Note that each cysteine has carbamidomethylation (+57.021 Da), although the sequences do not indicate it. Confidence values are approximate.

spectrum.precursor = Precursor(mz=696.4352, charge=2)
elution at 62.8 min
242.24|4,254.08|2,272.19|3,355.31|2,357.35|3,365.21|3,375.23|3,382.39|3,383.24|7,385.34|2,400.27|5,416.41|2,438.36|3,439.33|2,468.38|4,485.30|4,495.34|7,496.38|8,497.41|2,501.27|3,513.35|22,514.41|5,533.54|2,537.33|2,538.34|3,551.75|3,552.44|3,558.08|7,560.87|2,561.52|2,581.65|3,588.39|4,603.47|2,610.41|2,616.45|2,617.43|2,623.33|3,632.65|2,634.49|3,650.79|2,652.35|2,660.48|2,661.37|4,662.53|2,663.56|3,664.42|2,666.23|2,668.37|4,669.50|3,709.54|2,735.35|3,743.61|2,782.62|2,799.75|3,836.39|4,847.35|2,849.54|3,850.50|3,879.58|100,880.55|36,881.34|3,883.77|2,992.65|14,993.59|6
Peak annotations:
  416.41 y4
  782.62 y8
  879.58 y9 +P
  992.65 y10 +L
  272.19 b3 +SAL
  400.27 b4 +Q
  513.35 b5 +L
  610.41 b6 +P
  709.54 b7 +V
  383.24 b4-NH3
  495.34 b5-H2O
  496.38 b5-NH3
  485.30 a5
  514.41 b5 iso1
  880.55 y9 iso1
  993.59 y10 iso1
Suggested sequence: SALQLPVPAVGLVK (very strong)
Mods: none | Chemical formula: C65H114N16O17 | Precursor error: +0.8 ppm | Bond coverage: 6 of 13 | Source protein: Uncharacterized protein (TCDM_04319, V5BH81) | Precursor neutral mass: 1390.856 Da | Stretches of unproven order: S1-L3, P8-V10, G11-K14

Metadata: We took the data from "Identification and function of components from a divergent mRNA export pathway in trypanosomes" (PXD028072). Origin (species): Trypanosoma cruzi Dm28c. The digest was prepared with trypsin. The spectra were recorded on LTQ Orbitrap XL ETD. Fragment m/z values are accurate only to about 0.5.